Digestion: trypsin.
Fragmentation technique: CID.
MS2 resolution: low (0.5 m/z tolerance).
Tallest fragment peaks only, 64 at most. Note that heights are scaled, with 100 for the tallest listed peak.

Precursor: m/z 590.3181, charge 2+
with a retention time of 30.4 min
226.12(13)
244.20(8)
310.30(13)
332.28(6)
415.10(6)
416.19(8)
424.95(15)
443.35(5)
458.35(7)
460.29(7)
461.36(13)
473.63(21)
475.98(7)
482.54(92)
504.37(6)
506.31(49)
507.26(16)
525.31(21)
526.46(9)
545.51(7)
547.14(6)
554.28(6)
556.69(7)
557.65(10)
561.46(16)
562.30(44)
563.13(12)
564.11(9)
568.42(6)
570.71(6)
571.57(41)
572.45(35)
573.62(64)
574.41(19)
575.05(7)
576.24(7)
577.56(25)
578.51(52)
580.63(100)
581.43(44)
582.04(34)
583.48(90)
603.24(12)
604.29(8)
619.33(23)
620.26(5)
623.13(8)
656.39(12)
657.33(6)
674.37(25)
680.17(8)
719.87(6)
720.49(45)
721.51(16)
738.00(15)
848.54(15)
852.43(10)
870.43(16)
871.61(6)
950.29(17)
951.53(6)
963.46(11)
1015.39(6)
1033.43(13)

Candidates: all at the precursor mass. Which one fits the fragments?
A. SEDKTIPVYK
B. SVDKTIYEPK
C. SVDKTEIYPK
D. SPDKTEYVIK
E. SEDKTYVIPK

A, i.e. SEDKTIPVYK.

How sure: secure
Identified fragments: 310.30 -> y2 or y5++ | 424.95 -> y7++ | 460.29 -> b4 | 482.54 -> y8++ | 506.31 -> y4 | 507.26 -> y4 M+1 | 619.33 -> y5 | 620.26 -> y5 M+1 | 656.39 -> b6-H2O | 674.37 -> b6 | 720.49 -> y6 | 721.51 -> y6 M+1 | 848.54 -> y7 | 852.43 -> b8-H2O | 870.43 -> b8 | 871.61 -> b8 M+1 | 963.46 -> y8 | 1033.43 -> b9